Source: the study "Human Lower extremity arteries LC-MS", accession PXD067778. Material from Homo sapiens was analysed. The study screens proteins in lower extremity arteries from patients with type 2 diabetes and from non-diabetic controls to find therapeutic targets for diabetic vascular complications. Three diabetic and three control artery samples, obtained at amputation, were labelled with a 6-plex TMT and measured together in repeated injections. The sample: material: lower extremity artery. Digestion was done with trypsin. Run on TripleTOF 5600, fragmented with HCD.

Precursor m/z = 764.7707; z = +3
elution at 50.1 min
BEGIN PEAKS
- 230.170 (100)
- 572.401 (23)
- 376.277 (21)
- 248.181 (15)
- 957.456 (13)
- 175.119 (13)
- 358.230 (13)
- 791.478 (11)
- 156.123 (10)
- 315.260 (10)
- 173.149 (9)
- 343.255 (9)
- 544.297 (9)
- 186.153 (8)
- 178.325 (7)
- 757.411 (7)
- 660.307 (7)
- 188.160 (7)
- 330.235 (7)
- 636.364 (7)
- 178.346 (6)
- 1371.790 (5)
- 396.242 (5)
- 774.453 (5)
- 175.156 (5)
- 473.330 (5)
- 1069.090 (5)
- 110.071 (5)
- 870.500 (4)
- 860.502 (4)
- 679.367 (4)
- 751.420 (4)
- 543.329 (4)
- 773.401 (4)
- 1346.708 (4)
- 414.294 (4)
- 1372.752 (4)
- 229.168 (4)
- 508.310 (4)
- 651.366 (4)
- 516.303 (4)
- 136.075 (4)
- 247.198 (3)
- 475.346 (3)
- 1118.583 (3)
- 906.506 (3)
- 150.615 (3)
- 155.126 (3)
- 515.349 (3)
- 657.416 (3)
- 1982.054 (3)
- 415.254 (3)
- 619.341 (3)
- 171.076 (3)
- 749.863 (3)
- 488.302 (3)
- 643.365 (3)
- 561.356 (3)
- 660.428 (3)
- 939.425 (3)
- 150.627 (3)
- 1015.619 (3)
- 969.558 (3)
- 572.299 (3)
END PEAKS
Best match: [TMT6plex]-IAEK[TMT6plex]DEEIDQMK[TMT6plex]R (high, 99%)
Calculated mass: 2291.2764 Da
Precursor mass error: +6.1 ppm
Explained intensity: 37%
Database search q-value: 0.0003
From protein: Myosin-1 (MYH1, P12882)
Location: 1580-1592
Species: Homo sapiens
Neutral mass: 2291.290 Da
Ion assignments:
BEGIN PEAKS
- 230.170 (100) <intact tag>
- 572.401 (23) <n/a>
- 376.277 (21) <n/a>
- 248.181 (15) <n/a>
- 957.456 (13) <n/a>
- 175.119 (13) <y1>
- 358.230 (13) <n/a>
- 791.478 (11) <y4>
- 156.123 (10) <n/a>
- 315.260 (10) <a1>
- 173.149 (9) <n/a>
- 343.255 (9) <b1>
- 544.297 (9) <n/a>
- 186.153 (8) <n/a>
- 178.325 (7) <n/a>
- 757.411 (7) <n/a>
- 660.307 (7) <n/a>
- 188.160 (7) <n/a>
- 330.235 (7) <n/a>
- 636.364 (7) <n/a>
- 178.346 (6) <n/a>
- 1371.790 (5) <n/a>
- 396.242 (5) <y4++>
- 774.453 (5) <y4-NH3>
- 175.156 (5) <n/a>
- 473.330 (5) <n/a>
- 1069.090 (5) <n/a>
- 110.071 (5) <n/a>
- 870.500 (4) <n/a>
- 860.502 (4) <n/a>
- 679.367 (4) <n/a>
- 751.420 (4) <b9++>
- 543.329 (4) <b3>
- 773.401 (4) <n/a>
- 1346.708 (4) <n/a>
- 414.294 (4) <b2>
- 1372.752 (4) <n/a>
- 229.168 (4) <n/a>
- 508.310 (4) <b5++>
- 651.366 (4) <n/a>
- 516.303 (4) <n/a>
- 136.075 (4) <n/a>
- 247.198 (3) <n/a>
- 475.346 (3) <n/a>
- 1118.583 (3) <n/a>
- 906.506 (3) <y5>
- 150.615 (3) <n/a>
- 155.126 (3) <n/a>
- 515.349 (3) <n/a>
- 657.416 (3) <n/a>
- 1982.054 (3) <n/a>
- 415.254 (3) <n/a>
- 619.341 (3) <n/a>
- 171.076 (3) <n/a>
- 749.863 (3) <n/a>
- 488.302 (3) <n/a>
- 643.365 (3) <n/a>
- 561.356 (3) <n/a>
- 660.428 (3) <n/a>
- 939.425 (3) <n/a>
- 150.627 (3) <n/a>
- 1015.619 (3) <b5>
- 969.558 (3) <n/a>
- 572.299 (3) <n/a>
END PEAKS